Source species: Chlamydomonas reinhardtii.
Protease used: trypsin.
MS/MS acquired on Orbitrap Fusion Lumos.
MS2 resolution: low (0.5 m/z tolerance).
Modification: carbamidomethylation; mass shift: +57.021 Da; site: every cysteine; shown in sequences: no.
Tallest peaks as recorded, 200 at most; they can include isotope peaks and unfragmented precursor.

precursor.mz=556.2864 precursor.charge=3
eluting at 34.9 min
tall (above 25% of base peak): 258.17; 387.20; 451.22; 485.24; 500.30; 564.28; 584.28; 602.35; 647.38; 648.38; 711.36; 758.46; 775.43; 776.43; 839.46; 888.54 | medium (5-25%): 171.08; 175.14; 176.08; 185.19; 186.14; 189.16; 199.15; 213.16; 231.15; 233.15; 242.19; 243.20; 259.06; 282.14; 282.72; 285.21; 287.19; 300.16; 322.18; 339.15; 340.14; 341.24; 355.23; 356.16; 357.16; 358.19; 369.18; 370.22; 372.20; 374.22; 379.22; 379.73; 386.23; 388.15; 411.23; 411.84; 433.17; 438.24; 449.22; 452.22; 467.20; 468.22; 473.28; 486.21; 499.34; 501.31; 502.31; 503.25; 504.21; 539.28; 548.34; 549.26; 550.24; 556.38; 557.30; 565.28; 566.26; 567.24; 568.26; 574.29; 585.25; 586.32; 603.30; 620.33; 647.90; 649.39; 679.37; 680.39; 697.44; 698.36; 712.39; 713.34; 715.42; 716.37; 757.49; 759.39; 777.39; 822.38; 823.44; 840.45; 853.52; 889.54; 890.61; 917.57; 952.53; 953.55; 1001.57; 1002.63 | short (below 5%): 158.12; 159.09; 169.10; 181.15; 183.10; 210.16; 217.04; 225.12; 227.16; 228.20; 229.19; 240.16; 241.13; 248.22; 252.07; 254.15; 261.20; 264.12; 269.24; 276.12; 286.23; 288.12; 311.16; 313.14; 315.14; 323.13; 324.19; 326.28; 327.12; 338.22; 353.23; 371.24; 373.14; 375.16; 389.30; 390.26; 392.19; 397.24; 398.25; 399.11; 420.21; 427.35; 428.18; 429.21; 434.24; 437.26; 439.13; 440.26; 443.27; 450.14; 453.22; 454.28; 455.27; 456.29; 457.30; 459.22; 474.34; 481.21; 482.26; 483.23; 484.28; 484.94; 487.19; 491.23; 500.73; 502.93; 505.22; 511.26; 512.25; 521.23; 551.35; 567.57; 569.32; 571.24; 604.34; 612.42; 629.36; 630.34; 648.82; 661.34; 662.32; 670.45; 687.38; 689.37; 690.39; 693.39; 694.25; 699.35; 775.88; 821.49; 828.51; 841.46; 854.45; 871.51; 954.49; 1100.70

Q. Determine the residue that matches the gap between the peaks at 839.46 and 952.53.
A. Gap 113.07: leucine or isoleucine (L/I), residue mass 113.08.

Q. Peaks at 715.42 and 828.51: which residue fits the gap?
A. A difference of 113.09 is observed; it matches leucine or isoleucine (L/I), residue mass 113.08.

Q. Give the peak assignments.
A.
175.14	y1 +R
322.18	y2 +M(ox)
451.22	y3 +E
564.28	y4 +L
711.36	y5 +F
839.46	y6 +Q
952.53	y7 +L
503.25	b5
602.35	b6 +V
715.42	b7 +L
828.51	b8 +L
822.38	y6-NH3
199.15	b2-H2O
357.16	b4-H2O
485.24	b5-H2O
584.28	b6-H2O
452.22	y3 isotope
504.21	b5 isotope
565.28	y4 isotope
603.30	b6 isotope
712.39	y5 isotope
716.37	b7 isotope
823.44	y6-NH3 isotope
840.45	y6 isotope
953.55	y7 isotope

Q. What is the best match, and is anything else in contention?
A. ESTGQVLLQFLEM(ox)R, secure, 99%

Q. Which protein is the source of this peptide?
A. Small ribosomal subunit protein uS4c (rps4, P48270), residues 98 to 111.